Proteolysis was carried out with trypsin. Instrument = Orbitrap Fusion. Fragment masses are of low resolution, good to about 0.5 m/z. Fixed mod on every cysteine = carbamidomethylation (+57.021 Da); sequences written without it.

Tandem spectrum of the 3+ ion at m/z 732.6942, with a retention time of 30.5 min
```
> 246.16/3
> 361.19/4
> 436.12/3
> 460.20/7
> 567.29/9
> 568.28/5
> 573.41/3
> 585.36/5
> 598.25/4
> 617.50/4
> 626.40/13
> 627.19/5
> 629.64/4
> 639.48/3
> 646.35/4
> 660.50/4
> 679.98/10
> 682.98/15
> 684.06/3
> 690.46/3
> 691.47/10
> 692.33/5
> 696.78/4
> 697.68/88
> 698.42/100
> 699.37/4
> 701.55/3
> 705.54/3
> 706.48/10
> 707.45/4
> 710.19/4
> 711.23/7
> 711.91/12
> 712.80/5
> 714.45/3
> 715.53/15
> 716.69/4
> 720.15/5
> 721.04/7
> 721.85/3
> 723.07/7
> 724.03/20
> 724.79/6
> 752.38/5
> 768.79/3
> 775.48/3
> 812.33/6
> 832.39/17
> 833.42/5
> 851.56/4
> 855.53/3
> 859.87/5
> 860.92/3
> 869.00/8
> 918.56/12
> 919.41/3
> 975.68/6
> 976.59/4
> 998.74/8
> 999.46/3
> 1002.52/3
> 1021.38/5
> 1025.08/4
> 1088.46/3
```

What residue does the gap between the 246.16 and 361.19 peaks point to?
Gap 115.03: aspartate (D), residue mass 115.03.

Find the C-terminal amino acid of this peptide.
That is arginine (R).

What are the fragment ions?
y2 +AR 246.16; y3 +D 361.19; y5 +LV 573.41; y6 +S 660.50; y7 +D 775.48; y8 +G 832.39; b9 1088.46; b10++ +Y 626.40; b11++ +I 682.98; b14++ +GDS 812.33; b16++ +LV 918.56; b5-H2O 598.25; y15++ or b15++ 869.00; y8 isotope 833.42

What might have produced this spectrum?
LECGREETLYIGDSLVDAR - 0.99

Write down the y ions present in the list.
y2, y3, y5, y6, y7 and y8.

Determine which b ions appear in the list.
b9, b10, b11, b14 and b16.

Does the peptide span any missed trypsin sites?
1 missed: after R5.

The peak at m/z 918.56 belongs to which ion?
At m/z 918.56 the ion is b16++, which denotes the first 16 residues (LECGREETLYIGDSLV), charge 2+.